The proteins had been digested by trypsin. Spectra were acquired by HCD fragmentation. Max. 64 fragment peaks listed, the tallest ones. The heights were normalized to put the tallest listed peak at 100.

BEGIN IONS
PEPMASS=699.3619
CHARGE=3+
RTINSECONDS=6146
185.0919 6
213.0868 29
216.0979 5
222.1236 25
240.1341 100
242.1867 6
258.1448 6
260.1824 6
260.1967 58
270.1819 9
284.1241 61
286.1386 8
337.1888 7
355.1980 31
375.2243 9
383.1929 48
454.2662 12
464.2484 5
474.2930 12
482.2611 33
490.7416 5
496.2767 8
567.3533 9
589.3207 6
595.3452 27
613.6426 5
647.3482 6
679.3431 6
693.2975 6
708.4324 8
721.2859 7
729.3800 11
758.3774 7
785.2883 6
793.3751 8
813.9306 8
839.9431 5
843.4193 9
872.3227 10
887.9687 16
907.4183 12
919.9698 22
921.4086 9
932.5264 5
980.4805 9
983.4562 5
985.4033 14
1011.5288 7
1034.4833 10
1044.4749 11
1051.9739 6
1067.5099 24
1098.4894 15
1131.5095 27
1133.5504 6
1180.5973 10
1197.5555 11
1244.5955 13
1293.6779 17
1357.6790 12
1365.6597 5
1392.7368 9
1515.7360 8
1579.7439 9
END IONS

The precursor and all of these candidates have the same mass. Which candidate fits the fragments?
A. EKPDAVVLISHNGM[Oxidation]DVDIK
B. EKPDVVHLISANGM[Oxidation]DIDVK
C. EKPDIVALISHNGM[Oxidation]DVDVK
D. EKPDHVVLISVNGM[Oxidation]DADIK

Chosen: A (EKPDAVVLISHNGM[Oxidation]DVDIK). Matching the b and y ions to the spectrum gives 15 for A, 8 for B, 4 for C and 6 for D.

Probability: 99%
Ions assigned:
- 240.1341: b2-H2O
- 242.1867: y2-H2O
- 258.1448: b2
- 260.1967: y2
- 270.1819: AVV internal
- 284.1241: PDA internal
- 286.1386: DAV internal
- 337.1888: b3-H2O
- 355.1980: b3
- 375.2243: y3
- 383.1929: PDAV internal
- 474.2930: y4
- 482.2611: PDAVV internal
- 589.3207: y5
- 595.3452: PDAVVL internal
- 647.3482: y12-CH4SO²⁺
- 679.3431: y12²⁺
- 729.3800: y7-CH4SO
- 793.3751: y7
- 813.9306: y15²⁺
- 843.4193: y8-CH4SO
- 887.9687: y17-CH4SO²⁺
- 907.4183: y8
- 919.9698: y17²⁺
- 980.4805: y9-CH4SO
- 1044.4749: y9
- 1067.5099: y10-CH4SO
- 1131.5095: y10
- 1180.5973: y11-CH4SO
- 1244.5955: y11
- 1293.6779: y12-CH4SO
- 1357.6790: y12